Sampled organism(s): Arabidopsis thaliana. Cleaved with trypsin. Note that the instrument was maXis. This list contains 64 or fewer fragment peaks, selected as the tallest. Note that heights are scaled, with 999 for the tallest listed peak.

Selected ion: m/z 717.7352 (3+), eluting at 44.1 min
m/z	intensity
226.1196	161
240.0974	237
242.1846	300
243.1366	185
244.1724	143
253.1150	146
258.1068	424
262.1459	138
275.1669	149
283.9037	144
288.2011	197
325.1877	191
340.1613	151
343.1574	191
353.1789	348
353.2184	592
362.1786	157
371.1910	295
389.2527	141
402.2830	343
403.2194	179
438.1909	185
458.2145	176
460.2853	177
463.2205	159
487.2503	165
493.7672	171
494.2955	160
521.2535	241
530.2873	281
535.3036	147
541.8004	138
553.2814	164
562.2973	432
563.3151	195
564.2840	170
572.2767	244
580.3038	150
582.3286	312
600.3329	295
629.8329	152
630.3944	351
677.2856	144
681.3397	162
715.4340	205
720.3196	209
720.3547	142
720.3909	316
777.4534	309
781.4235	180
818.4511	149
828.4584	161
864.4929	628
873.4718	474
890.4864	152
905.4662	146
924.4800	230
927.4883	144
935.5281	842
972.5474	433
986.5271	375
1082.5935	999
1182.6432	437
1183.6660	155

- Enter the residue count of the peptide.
  The peptide is 18 residues long.

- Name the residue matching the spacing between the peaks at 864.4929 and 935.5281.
  The peaks are 71.0352 apart, matching alanine (A) with residue mass 71.0371.

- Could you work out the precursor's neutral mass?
  2150.184 Da, from (m/z − 1.00728) × 3.

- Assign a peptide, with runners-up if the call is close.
  EQIKTLNNKFASFIDKVR, very strong

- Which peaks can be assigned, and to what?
  b2-H2O (240.0974), b2 (258.1068), b3-H2O (353.1789), b3 (371.1910), y3 (402.2830), int(SFID) (463.2205), b9^2 (535.3036), y9^2 (541.8004), b5-H2O (582.3286), b5 (600.3329), y5 (630.3944), y6 (777.4534), y14-NH3^2 (818.4511), y7 (864.4929), b8-NH3 (924.4800), y8 (935.5281), y9 (1082.5935)

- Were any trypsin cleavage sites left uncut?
  3 missed: after K4, K9 and K16.